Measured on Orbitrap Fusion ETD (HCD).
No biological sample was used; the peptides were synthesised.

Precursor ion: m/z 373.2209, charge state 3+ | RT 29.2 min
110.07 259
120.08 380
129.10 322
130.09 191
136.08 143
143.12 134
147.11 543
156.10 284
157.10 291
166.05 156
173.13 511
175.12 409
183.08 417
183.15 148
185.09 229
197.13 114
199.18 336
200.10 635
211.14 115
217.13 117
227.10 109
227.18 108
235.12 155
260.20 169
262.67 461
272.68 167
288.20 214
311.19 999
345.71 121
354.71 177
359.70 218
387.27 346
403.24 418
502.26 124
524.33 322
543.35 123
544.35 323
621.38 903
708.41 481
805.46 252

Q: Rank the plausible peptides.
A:
* AQLPSPHVLR (prob. 0.99)

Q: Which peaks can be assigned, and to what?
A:
m/z 311.19: y5²⁺
m/z 621.38: y5
m/z 200.10: b2
m/z 708.41: y6
m/z 262.67: y4²⁺
m/z 403.24: y7²⁺
m/z 183.08: b2-NH3
m/z 175.12: y1
m/z 387.27: y3
m/z 524.33: y4
m/z 157.10: int. PS-CO
m/z 110.07: imm(H)
m/z 805.46: y7
m/z 185.09: int. PS
m/z 288.20: y2
m/z 354.71: y6²⁺
m/z 235.12: int. PH
m/z 183.15: int. LP-CO
m/z 345.71: y6-H2O²⁺
m/z 211.14: int. LP

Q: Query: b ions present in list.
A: b2.

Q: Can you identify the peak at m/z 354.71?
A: m/z 354.71: y6²⁺, the last 6 residues (SPHVLR), charge 2+.

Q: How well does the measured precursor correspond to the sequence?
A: The error is +0.4 ppm, given a calculated m/z of 373.2207.